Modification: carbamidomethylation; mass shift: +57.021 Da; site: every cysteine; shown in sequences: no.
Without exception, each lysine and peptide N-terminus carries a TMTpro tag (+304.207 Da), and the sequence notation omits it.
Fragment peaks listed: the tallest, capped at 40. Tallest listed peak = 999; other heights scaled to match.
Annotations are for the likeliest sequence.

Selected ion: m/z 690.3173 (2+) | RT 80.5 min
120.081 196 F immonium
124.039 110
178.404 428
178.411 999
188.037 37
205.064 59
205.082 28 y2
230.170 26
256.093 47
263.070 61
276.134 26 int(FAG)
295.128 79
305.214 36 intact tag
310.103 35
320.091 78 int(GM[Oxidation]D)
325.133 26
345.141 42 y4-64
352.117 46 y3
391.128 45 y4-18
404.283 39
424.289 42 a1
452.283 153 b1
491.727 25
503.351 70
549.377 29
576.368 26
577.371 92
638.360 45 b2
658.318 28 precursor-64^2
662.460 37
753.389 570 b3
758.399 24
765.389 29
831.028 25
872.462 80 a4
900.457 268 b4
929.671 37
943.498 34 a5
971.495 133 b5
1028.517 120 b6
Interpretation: FWDFAGM[Oxidation]DA
P(correct): 99%
Elemental formula: C58[13C]7H87N11[15N]2O18S
Calculated monoisotopic mass: 1378.6188 Da
Share of listed intensity explained: 46%
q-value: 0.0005
Protein's organism: Homo sapiens
Cleavage: one end was not made by the enzyme
Stretches of unproven order: D8-A9

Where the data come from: Derived from Homo sapiens. Sample details: strain: HCT116; material: cell lysate; extract: soluble fraction after 48-58 °C heat gradient; multiplexed treatments: water control, O-acetyl-ADP-ribose, ADP-ribose, nicotinamide, NAD, AMP (1 mM each). Proteolytic enzyme: trypsin. Peptides were fragmented with HCD and the spectra were recorded on Orbitrap Fusion Lumos.